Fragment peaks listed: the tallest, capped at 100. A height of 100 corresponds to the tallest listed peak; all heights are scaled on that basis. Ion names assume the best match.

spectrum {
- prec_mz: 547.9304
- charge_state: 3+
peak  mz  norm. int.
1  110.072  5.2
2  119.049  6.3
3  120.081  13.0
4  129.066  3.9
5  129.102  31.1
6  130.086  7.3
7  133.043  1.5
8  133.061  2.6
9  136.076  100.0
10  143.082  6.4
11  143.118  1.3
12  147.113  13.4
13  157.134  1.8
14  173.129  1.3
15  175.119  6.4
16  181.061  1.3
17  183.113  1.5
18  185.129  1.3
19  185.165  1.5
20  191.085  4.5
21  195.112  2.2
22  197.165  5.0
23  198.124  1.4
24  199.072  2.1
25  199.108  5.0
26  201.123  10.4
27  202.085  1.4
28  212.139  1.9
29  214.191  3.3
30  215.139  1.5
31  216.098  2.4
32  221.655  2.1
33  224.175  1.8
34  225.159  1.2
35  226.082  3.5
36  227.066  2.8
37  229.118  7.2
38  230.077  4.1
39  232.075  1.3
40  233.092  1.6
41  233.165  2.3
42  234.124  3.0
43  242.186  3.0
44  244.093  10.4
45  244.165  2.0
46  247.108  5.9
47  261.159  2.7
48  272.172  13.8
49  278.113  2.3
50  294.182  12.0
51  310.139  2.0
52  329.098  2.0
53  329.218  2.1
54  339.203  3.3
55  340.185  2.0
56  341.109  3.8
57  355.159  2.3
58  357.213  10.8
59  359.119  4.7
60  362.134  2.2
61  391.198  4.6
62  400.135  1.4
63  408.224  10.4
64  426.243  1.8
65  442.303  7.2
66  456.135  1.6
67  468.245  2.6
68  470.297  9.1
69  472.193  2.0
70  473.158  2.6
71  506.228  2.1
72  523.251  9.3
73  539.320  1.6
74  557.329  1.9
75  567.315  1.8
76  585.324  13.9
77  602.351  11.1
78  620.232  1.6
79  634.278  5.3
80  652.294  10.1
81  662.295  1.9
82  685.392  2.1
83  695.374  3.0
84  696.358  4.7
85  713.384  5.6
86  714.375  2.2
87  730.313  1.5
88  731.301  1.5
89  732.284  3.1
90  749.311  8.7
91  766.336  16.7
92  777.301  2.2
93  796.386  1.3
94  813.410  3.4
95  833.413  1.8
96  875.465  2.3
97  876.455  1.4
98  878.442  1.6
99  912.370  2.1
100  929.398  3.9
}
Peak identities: 147.113 y1+ +K; 294.182 y2+ +F; 408.224 y3+ +N; 523.251 y4+ +D; 652.294 y5+ +E; 766.336 y6+ +N; 929.398 y7+ +Y; 242.186 b2+ +KI; 357.213 b3+ +D; 470.297 b4+ +I; 585.324 b5+ +D; 713.384 b6+ +Q; 129.102 y1-H2O+; 130.086 y1-NH3+; 391.198 y3-NH3+; 506.228 y4-NH3+; 634.278 y5-H2O+; 749.311 y6-NH3+; 912.370 y7-NH3+; 224.175 b2-H2O+; 225.159 b2-NH3+; 339.203 b3-H2O+; 340.185 b3-NH3+; 567.315 b5-H2O+; 695.374 b6-H2O+; 696.358 b6-NH3+; 214.191 a2+; 329.218 a3+; 442.303 a4+; 557.329 a5+; 685.392 a6+; 201.123 internal-ID-CO; 216.098 internal-DQ-CO; 229.118 internal-ID; 230.077 internal-DN; 244.093 internal-DQ; 278.113 internal-YN; 341.109 internal-NED-H2O; 359.119 internal-NED; 120.081 imm(F); 136.076 imm(Y)
Best candidate: KIDIDQYNEDNFK [secure]
Modifications: none; Calculated monoisotopic mass: 1640.7682 Da; Precursor mass error: +0.7 ppm; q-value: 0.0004; Measured neutral mass: 1640.769 Da; Order not shown by the fragments: K1-I2

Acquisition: The study covers Spodoptera frugiperda and Trichoplusia ni. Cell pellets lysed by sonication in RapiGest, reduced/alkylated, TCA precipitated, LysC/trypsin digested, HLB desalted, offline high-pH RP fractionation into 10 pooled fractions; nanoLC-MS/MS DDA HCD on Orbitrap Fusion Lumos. Experimental condition: strain: Sf21; material: cells; extract: tryptic peptides, high pH reversed-phase prefractionated; method: MaxQuant Andromeda peak list, HCD FTMS. Digestion enzyme: trypsin. Peaks come from MaxQuant's processed lists, in which most multiply charged fragments are given as 1+.